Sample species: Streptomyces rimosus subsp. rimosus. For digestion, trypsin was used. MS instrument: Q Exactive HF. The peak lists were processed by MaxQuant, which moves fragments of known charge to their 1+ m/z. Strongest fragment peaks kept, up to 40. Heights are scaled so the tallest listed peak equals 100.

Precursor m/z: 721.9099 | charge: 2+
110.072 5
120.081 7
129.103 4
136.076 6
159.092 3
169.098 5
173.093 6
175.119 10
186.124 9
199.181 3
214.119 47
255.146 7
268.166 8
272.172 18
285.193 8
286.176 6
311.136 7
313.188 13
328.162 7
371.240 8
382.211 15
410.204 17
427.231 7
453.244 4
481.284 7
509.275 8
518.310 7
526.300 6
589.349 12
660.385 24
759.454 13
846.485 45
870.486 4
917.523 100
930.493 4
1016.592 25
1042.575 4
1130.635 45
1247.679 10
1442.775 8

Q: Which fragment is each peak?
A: y1 (175.12), y2 (272.17), y3 (371.24), y4 (518.31), y5 (589.35), y6 (660.39), y7 (759.45), y8 (846.49), y9 (917.52), y10 (1016.59), y11 (1130.64), b3 (214.12), b4 (313.19), b5 (427.23), b6 (526.30), y2-NH3 (255.15), b5-NH3 (410.20), b6-NH3 (509.28), a3 (186.12), a4 (285.19), immonium F (120.08)

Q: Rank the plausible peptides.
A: GGVVNVASVAAFVPR
Certainty: high

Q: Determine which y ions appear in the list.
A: y1, y2, y3, y4, y5, y6, y7, y8, y9, y10 and y11.

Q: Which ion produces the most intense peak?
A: Ion: y9. m/z: 917.523. Corresponds to the last 9 residues (ASVAAFVPR), charge 1+.

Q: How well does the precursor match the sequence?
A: The computed m/z is 721.9094; the error is therefore +0.8 ppm.